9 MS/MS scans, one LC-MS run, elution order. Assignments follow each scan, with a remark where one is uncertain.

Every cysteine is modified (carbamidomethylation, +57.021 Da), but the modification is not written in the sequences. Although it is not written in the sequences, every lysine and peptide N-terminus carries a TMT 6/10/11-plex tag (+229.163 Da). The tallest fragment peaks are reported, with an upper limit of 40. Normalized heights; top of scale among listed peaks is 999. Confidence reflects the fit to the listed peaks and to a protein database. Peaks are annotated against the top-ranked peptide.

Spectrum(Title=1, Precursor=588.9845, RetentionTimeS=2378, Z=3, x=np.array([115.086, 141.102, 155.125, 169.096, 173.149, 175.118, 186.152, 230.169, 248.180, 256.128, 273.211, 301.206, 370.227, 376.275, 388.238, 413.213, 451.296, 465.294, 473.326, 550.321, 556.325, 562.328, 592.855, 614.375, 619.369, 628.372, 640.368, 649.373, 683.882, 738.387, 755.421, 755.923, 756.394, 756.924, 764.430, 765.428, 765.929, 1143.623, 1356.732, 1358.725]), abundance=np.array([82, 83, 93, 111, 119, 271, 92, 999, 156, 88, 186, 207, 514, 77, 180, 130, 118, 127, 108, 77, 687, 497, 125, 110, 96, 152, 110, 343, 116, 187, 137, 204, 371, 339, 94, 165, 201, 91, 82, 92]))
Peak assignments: y1 at 175.118, b1 at 301.206, b2 at 388.238, b5++ at 465.294, b8++ at 592.855, b9++ at 628.372, y8-H3PO4 at 738.387, y11-H3PO4++ at 640.368, y12-H3PO4++ at 683.882, b2-H2O at 370.227, b9-H2O++ at 619.369, a1 at 273.211, precursor-H3PO4+++ at 556.325, int(PAS) at 256.128, cleaved tag at 230.169
Sequence: ASPSKPASAPAS(+79.97)R (unlikely, 30%); ASPSKPAS(+79.97)APASR (unlikely, 25%); ASPS(+79.97)KPASAPASR (unlikely, 20%); AS(+79.97)PSKPASAPASR (unlikely, 20%)
Source protein: Microtubule-associated protein 4 (MAP4, P27816)

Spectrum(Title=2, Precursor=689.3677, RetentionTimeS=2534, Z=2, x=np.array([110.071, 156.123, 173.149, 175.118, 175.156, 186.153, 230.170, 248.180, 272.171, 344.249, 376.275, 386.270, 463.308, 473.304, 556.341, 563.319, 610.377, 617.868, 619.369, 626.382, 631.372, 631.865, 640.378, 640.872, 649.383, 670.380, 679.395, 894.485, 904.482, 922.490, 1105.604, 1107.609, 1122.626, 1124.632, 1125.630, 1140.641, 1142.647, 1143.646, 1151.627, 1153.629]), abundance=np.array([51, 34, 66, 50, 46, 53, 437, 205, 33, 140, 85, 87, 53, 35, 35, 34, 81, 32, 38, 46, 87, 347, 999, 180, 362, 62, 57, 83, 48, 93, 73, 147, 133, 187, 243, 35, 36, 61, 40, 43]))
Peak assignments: y1 at 376.275, y2 at 463.308, y3 at 610.377, b1 at 386.270, b2 at 473.304, y4-H3PO4 at 679.395, y6-H3PO4 at 894.485, b4-H3PO4 at 670.380, b6-H3PO4 at 904.482, precursor-H3PO4++ at 640.378, cleaved tag at 230.170
Sequence: RSQS(+79.97)FSK (confident, 98%)
Share of listed intensity explained: 41%
Bonds covered: 5 of 6
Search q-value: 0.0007
Source protein: Cordon-bleu protein-like 1 (COBLL1, Q53SF7)

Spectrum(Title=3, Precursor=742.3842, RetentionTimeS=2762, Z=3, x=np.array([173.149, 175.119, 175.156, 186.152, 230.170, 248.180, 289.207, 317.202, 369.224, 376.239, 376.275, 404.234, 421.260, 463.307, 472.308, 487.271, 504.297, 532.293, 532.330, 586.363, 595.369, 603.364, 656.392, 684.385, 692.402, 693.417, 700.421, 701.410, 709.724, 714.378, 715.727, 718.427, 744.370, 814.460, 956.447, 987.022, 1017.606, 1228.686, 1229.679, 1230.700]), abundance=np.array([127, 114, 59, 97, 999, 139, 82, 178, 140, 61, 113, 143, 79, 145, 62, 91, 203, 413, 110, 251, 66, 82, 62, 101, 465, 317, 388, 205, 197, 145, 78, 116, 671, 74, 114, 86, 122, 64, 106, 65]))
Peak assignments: y1 at 376.275, y2 at 463.307, b1 at 317.202, b2 at 404.234, b3 at 532.293, b5 at 744.370, b7 at 956.447, b9++ at 714.378, y3-H3PO4 at 532.330, y4-H3PO4 at 603.364, y5-H3PO4 at 700.421, y6-H3PO4 at 814.460, y7-H3PO4++ at 586.363, y9-H3PO4++ at 692.402, a1 at 289.207, a2 at 376.239, a3 at 504.297, precursor-H3PO4+++ at 709.724, int(KN) at 472.308, int(PDKN) at 684.385, cleaved tag at 230.170
Sequence: SSQPDPDKNPAS(+79.97)SK (confident, 98%)
Share of listed intensity explained: 70%
Bonds covered: 8 of 13
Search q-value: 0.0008
Source protein: Proliferation marker protein Ki-67 (MKI67, P46013)

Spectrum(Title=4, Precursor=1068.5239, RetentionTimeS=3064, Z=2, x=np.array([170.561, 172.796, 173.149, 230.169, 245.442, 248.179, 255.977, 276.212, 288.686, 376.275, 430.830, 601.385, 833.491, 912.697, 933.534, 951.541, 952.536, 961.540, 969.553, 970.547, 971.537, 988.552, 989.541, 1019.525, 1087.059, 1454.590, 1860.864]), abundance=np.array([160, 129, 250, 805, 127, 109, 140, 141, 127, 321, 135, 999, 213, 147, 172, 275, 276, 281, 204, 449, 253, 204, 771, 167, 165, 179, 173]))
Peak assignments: y1 at 376.275, y3 at 601.385, b3 at 833.491, y7-H3PO4 at 951.541, b5-H3PO4 at 989.541, precursor-H3PO4++ at 1019.525, cleaved tag at 230.169, y7-H3PO4 isotope at 952.536
Sequence: DKMSS(+79.97)PPSS(+79.97)PQK (likely, 70%); DKMSS(+79.97)PPS(+79.97)SPQK (unlikely, 10%)

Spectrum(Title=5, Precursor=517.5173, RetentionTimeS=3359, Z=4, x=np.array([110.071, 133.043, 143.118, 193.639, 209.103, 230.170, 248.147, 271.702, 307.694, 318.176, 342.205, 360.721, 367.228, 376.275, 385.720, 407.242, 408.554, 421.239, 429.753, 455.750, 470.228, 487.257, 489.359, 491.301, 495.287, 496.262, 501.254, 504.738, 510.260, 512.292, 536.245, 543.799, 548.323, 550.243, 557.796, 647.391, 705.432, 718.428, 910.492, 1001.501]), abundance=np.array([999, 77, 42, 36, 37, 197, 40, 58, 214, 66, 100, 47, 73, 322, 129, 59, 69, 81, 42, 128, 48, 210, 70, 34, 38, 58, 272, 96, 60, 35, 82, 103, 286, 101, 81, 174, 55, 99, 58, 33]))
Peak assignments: y1 at 376.275, y2 at 491.301, y3 at 548.323, y4 at 647.391, y5 at 718.428, b1++ at 193.639, b3++ at 307.694, b6++ at 470.228, b7++ at 550.243, b4-H3PO4++ at 342.205, b5-H3PO4++ at 385.720, b6-H3PO4++ at 421.239, b7-H3PO4 at 1001.501, b7-H3PO4++ at 501.254, b8-H3PO4++ at 557.796, int(HA) at 209.103, imm. H at 110.071, imm. C(cam) at 133.043, cleaved tag at 230.170
Sequence: RLDS(+79.97)SACLHAVGDK (probable, 90%); RLDSS(+79.97)ACLHAVGDK (unlikely, 10%)
Share of listed intensity explained: 69%
Bonds covered: 9 of 13
Source protein: Glutamine--fructose-6-phosphate aminotransferase [isomerizing] 2 (GFPT2, O94808)

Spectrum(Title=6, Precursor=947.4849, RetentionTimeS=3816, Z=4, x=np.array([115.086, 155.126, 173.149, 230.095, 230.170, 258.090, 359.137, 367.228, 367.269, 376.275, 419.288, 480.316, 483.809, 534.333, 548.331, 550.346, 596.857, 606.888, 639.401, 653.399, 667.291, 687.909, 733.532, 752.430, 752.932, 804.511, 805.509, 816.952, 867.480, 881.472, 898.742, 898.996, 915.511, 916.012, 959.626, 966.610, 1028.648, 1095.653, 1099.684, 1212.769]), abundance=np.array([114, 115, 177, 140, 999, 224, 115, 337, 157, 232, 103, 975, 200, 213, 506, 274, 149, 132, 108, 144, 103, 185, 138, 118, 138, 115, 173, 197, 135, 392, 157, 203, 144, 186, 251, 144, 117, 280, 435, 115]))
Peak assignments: y1 at 376.275, y2 at 733.532, y2++ at 367.269, y4 at 959.626, b1 at 367.228, b2 at 480.316, b3++ at 419.288, b4 at 966.610, b4++ at 483.809, b5 at 1095.653, b5++ at 548.331, b6++ at 596.857, b7++ at 653.399, y5-H3PO4 at 1028.648, y6-H3PO4 at 1099.684, y6-H3PO4++ at 550.346, y7-H3PO4 at 1212.769, y7-H3PO4++ at 606.888, y13-H3PO4++ at 915.511, b8-H3PO4++ at 687.909, b9-H3PO4++ at 752.430, b10-H3PO4++ at 816.952, b11-H3PO4++ at 881.472, int(PC-CO) at 230.095, int(PC) at 258.090, int(PCT) at 359.137, cleaved tag at 230.170, b9-H3PO4++ isotope at 752.932, y13-H3PO4++ isotope at 916.012
Sequence: HIKEEPLS(+79.97)EEEPCTSTAIAS(+79.97)PEKK (confident, 99%)
Share of listed intensity explained: 82%
Bonds covered: 10 of 23
Source protein: Nucleolar protein 58 (NOP58, Q9Y2X3)

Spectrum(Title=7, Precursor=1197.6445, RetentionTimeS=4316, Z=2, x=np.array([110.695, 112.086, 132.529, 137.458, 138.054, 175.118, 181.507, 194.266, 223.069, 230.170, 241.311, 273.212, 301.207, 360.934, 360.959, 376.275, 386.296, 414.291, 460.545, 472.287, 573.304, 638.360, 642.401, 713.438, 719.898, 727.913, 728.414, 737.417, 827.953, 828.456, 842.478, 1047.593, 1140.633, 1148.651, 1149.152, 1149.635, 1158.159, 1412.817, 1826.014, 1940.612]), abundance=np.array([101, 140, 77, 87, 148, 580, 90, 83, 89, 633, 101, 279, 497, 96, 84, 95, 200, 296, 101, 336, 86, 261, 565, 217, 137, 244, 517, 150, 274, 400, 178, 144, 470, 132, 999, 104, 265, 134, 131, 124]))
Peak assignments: y1 at 175.118, y4 at 472.287, b1 at 301.207, b2 at 414.291, b4 at 642.401, b5 at 713.438, b6 at 842.478, y6-H3PO4 at 638.360, y10-H3PO4 at 1047.593, y14-H3PO4++ at 727.913, y16-H3PO4++ at 827.953, a1 at 273.212, a2 at 386.296, precursor-H3PO4++ at 1148.651, imm. R-NH3 at 112.086, cleaved tag at 230.170, y16-H3PO4++ isotope at 828.456
Sequence: AILDAEPGPRPALQPS(+79.97)PSIR (probable, 90%)
Share of listed intensity explained: 56%
Bonds covered: 7 of 19
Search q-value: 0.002
Source protein: TBC1 domain family member 10A (TBC1D10A, Q9BXI6)

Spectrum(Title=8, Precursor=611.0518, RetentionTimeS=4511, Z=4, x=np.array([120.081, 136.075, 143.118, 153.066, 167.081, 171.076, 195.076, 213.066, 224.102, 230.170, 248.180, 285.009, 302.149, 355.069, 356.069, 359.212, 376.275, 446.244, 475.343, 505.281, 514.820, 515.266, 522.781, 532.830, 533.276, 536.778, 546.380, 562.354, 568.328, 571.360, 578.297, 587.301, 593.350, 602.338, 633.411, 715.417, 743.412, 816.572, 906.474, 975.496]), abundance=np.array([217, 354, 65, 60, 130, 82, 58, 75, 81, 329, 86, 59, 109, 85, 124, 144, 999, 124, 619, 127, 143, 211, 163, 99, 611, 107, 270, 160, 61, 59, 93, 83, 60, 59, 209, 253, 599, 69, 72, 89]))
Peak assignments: y1 at 376.275, y2 at 475.343, y3 at 546.380, y4 at 633.411, b1 at 359.212, b2 at 446.244, b3 at 533.276, b5 at 743.412, b6 at 906.474, b3-H2O at 515.266, b7-H3PO4 at 975.496, a3 at 505.281, a5 at 715.417, imm. F at 120.081, imm. Y at 136.075, cleaved tag at 230.170
Sequence: ESSPLYS(+79.97)PTFSDSTSAVK (probable, 95%)
Share of listed intensity explained: 71%
Bonds covered: 9 of 17
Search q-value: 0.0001
Source protein: Microtubule-associated protein 1B (MAP1B, P46821)

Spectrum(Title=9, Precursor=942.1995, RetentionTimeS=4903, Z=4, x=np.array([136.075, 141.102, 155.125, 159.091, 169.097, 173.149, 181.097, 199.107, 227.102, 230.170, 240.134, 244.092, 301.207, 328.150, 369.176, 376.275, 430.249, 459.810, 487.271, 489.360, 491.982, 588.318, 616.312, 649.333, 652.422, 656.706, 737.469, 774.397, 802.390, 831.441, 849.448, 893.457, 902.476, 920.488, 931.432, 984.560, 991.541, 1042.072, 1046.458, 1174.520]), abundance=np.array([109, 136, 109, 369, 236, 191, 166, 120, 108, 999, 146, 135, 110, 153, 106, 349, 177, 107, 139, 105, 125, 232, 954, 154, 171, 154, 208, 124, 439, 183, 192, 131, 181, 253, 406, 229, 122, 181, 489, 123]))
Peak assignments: y1 at 376.275, y4++ at 459.810, b1 at 301.207, b2 at 430.249, b3 at 487.271, b4 at 616.312, b5 at 802.390, b6 at 931.432, b7 at 1046.458, b8 at 1174.520, y7-H3PO4++ at 737.469, a4 at 588.318, a5 at 774.397, int(DQ) at 244.092, imm. Y at 136.075, imm. W at 159.091, cleaved tag at 230.170
Sequence: AEGEWEDQEALDYFS(+79.97)DKES(+79.97)GKQK (possible, 50%); AEGEWEDQEALDY(+79.97)FSDKES(+79.97)GKQK (possible, 45%)
Source protein: Bcl-2-associated transcription factor 1 (BCLAF1, Q9NYF8)

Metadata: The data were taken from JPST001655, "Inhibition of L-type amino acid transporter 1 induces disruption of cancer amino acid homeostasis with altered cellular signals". The sample was sourced from Homo sapiens. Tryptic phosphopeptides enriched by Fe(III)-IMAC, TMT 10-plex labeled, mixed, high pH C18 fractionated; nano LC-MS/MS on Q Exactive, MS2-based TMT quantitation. The sample: material: biliary tract cancer cells; strain: KKU-100; time: 15 min; extract: Fe(III)-IMAC phosphopeptide enrichment. Digestion protease: trypsin. The data come from Q Exactive.